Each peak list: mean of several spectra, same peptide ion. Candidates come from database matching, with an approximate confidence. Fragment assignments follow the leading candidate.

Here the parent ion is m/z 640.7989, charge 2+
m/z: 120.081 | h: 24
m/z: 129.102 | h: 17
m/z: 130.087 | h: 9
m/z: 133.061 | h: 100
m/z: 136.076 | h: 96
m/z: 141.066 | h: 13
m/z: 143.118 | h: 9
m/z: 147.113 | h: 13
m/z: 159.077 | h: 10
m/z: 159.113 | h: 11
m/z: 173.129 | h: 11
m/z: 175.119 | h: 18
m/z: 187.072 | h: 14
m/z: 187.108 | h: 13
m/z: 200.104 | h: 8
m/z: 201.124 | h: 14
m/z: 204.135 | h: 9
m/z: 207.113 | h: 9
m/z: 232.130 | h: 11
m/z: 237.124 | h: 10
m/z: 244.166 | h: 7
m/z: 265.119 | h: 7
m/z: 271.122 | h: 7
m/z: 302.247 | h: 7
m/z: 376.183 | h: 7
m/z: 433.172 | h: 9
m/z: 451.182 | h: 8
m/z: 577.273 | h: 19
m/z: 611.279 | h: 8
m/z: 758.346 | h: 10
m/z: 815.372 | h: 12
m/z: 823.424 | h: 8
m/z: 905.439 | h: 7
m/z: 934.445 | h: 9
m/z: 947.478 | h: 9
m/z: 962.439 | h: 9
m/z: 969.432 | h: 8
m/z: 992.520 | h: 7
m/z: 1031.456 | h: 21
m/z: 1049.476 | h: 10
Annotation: 133.061 (y1 +N), 232.130 (y2 +V), 187.072 (b2 +AD), 451.182 (b4 +YT), 758.346 (b7 +LGH), 815.372 (b8 +G), 962.439 (b9 +F), 1049.476 (b10 +S), 433.172 (b4-H2O), 1031.456 (b10-H2O), 159.077 (a2), 934.445 (a9), 159.113 (internal-SV-CO), 187.108 (internal-SV), 237.124 (internal-YT-CO), 265.119 (internal-YT), 120.081 (imm(F)), 136.076 (imm(Y))
Suggested sequence: ADYTLGHGFSVN, 99%
Matched intensity: 63%; Bonds covered: 7 of 11

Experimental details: The biological source of the sample is Escherichia coli. Frag. method: HCD.